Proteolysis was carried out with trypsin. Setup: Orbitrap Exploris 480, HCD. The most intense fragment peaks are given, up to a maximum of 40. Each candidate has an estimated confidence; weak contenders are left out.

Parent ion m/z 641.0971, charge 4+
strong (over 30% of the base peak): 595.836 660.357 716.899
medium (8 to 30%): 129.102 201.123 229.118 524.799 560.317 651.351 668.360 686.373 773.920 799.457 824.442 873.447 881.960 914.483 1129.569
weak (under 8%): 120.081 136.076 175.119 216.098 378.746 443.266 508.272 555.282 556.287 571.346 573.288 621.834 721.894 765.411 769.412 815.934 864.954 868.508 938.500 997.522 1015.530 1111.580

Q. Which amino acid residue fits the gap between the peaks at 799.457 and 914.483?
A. Difference 115.026, in line with aspartate (D) (residue mass 115.027).

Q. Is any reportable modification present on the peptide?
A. No.

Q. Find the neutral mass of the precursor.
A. 2560.359 Da [(m/z − 1.00728) × 4].

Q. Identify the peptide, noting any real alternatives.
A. DLDKTILDTNLEAAYEIARQLR
Conf.: 99%

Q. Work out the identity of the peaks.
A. 136.076 [immonium Y] | 175.119 [y1] | 201.123 [a2] | 216.098 [internal TN] | 229.118 [b2] | 378.746 [y6++] | 443.266 [y7++] | 508.272 [b9++] | 524.799 [y8++] | 555.282 [b5-H2O] | 556.287 [b10-H2O++] | 560.317 [y9++] | 573.288 [b5] | 595.836 [y10++] | 621.834 [b11++] | 651.351 [y11-H2O++] | 660.357 [y11++] | 668.360 [b6-H2O] | 686.373 [b6] | 716.899 [y12++] | 765.411 [y13-NH3++] | 773.920 [y13++] | 799.457 [b7] | 815.934 [y14-NH3++] | 824.442 [y14++] | 868.508 [y7-NH3] | 873.447 [y15-NH3++] | 881.960 [y15++] | 914.483 [b8] | 938.500 [y16++] | 997.522 [b9-H2O] | 1015.530 [b9] | 1129.569 [b10]